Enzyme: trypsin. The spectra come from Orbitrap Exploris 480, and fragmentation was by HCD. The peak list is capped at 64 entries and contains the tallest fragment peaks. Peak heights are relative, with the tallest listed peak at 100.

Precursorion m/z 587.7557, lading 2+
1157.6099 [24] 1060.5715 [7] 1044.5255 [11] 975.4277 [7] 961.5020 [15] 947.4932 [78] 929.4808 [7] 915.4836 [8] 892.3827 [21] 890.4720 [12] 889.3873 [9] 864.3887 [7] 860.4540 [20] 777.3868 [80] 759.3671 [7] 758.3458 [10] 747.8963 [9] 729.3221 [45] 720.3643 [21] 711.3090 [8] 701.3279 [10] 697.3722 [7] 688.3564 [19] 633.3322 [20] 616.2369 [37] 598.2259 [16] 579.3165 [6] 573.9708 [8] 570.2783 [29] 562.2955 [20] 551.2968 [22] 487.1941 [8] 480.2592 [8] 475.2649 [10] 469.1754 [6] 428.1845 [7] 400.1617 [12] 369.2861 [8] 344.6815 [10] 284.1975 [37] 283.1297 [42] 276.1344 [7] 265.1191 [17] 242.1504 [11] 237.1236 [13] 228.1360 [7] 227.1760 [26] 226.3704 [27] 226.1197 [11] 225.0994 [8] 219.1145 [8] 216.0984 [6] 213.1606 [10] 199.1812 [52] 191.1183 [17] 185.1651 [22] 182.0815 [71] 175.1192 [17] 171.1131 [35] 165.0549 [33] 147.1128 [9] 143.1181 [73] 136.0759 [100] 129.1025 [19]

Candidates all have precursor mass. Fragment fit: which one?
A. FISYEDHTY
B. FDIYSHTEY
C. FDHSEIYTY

Answer: C
b and y ions with a match: 3 for A, 3 for B and 7 for C.

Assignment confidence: 0.99
Ion assignments: {"y1": 182.08, "y2": 283.13, "b3": 400.16, "b4": 487.19, "b5": 616.24, "b6": 729.32, "b7": 892.38, "y2-H2O": 265.12, "y3-H2O": 428.18, "b5-H2O": 598.23, "b6-H2O": 711.31, "b8-H2O": 975.43, "a6": 701.33, "a7": 864.39, "imm Y": 136.08}